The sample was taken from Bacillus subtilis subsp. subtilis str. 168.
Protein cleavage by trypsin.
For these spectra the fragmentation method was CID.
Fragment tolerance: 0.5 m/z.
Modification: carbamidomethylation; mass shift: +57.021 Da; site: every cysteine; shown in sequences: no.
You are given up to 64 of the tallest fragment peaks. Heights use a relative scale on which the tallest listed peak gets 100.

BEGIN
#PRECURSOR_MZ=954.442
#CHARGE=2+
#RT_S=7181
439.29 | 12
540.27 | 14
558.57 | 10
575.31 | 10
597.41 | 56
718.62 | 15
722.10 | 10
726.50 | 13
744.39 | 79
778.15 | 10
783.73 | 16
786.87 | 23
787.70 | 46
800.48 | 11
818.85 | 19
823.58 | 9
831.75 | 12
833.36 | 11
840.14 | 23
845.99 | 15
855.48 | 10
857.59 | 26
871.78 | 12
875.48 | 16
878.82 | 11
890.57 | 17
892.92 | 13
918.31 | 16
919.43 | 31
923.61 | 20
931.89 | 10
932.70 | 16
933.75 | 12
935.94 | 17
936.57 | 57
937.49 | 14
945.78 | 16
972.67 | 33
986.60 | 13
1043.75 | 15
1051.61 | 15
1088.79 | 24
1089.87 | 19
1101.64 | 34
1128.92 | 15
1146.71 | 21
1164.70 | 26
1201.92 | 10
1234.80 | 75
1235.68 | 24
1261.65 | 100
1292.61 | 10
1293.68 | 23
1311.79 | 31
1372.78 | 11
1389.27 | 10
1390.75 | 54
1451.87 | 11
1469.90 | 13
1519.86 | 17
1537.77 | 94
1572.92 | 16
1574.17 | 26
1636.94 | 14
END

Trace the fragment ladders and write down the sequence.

The precursor m/z of 954.442 at charge 2+ translates to a neutral mass of 1906.869 Da.

Take water plus a proton (19.018) as the start and read the y series from the C-terminus:
y 439.29: +420.27 = unidentified residues
y 540.27: +100.98 = T
y 597.41: +57.14 = G
y 744.39: +146.98 = F
y 857.59: +113.20 = L/I
y 972.67: +115.08 = D
y 1101.64: +128.97 = E
y 1261.65: +160.01 = C(+57.02)
y 1390.75: +129.10 = E
y 1537.77: +147.02 = F
y 1636.94: +99.17 = V
Last y ion to MH+: 270.94 = a gap that could be D + R

From the N-terminus, the b series, with one proton (1.007) as its origin:
b 936.57: +935.56 = unidentified residues
b 1051.61: +115.04 = D
b 1164.70: +113.09 = L/I
b 1311.79: +147.09 = F
b 1469.90: +158.11 = a gap that could be A + S, or G + T
From the last b ion to the whole peptide (MH+, less water): 419.97 = unidentified residues

These singly charged ions give only part of the sequence: [270.94 Da]VFECEDLFGT[420.27 Da]. L stands for leucine or isoleucine, which have the same mass.

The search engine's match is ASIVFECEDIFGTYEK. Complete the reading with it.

The gap of 270.94 is ASI, calculated 271.153.
The gap of 420.27 is YEK, calculated 420.201.
Whole peptide: calculated 1906.866 Da, measured 1906.869.

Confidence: 99%
Fragment annotation:
y3 439.29
y4 540.27
y5 597.41
y6-H2O 726.50
y6 744.39
y7 857.59
y14^2 875.48
b8 936.57
b8+i 937.49
p-H2O^2 945.78
y8 972.67
b9 1051.61
y9 1101.64
b10-H2O 1146.71
b10 1164.70
y10 1261.65
b11-H2O 1293.68
b11 1311.79
y11 1390.75
b13-H2O 1451.87
b13 1469.90
y12 1537.77
y13 1636.94